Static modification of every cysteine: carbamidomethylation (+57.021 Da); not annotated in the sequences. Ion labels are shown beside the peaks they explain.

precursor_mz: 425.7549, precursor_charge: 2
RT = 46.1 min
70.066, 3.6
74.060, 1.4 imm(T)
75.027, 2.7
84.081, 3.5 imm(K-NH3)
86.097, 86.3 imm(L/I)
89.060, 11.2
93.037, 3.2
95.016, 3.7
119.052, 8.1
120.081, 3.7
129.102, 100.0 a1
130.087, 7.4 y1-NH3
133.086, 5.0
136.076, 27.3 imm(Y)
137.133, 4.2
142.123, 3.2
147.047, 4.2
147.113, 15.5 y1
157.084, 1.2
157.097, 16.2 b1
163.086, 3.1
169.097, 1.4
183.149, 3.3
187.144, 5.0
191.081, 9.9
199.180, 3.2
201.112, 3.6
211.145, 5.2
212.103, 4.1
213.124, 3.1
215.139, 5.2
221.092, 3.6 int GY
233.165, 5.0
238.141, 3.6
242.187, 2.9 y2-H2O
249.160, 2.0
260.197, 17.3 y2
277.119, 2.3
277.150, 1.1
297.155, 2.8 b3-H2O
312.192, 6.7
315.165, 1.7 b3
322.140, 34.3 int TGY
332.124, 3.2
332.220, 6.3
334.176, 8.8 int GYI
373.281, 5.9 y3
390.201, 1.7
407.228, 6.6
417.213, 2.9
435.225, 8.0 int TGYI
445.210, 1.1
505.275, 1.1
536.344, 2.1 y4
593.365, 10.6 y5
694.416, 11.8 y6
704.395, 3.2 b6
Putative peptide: (carb)-ITGYIIK
Confidence: 0.90
Other contenders: -
Modifications: carbamylation on the N-terminus
Formula: C40H67N9O11
Mass error: -0.9 ppm
Matched intensity: 72%
Cleavages seen: 6 of 6
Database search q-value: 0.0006
Source protein: Fibronectin (Fn1, P11276)
Protein's organism: Mus musculus
Observed mass: 849.495 Da
Order not shown by the fragments: none

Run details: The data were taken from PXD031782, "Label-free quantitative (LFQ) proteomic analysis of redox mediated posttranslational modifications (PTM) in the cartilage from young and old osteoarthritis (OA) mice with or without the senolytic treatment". Sample: Mus musculus. Experimental condition: strain: C57BL/6; material: knee joint cartilage; health: osteoarthritis (anterior cruciate ligament transection). The digest was prepared with trypsin. Instrument used: Q Exactive HF.